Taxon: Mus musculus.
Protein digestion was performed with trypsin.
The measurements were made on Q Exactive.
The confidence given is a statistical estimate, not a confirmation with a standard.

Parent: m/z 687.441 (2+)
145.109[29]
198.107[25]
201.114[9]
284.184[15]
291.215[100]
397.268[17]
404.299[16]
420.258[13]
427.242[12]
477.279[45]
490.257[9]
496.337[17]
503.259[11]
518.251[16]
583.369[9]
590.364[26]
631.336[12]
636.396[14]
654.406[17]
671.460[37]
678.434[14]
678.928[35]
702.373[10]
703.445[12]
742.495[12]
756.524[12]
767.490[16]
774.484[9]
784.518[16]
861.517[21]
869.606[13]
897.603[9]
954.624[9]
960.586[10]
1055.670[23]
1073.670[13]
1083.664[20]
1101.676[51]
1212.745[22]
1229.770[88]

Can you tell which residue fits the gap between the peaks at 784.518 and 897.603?
The step is 113.085; leucine or isoleucine (L/I) has residue mass 113.084 and matches it.

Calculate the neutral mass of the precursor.
1372.867 Da, calculated as (m/z − 1.00728) × 2.

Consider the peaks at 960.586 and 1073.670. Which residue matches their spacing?
The gap amounts to 113.084; the matching residue is leucine or isoleucine (L/I) at residue mass 113.084.

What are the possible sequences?
[iTRAQ4plex]-RLVSALLGEK[iTRAQ4plex], near certain, 99%

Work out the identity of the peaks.
ion	m/z
y1	291.215
y2	420.258
y3	477.279
y4	590.364
y5	703.445
y6	774.484
y7	861.517
y8	960.586
y9	1073.670
b6	784.518
b7	897.603
b8	954.624
b9	1083.664
b2-NH3	397.268
b3-NH3	496.337
b4-NH3	583.369
b5-NH3	654.406
b6-NH3	767.490
a6	756.524
a7	869.606
a9	1055.670
precursor-H2O^2	678.434
precursor-NH3^2	678.928
whole tag	145.109

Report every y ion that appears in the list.
y1, y2, y3, y4, y5, y6, y7, y8 and y9.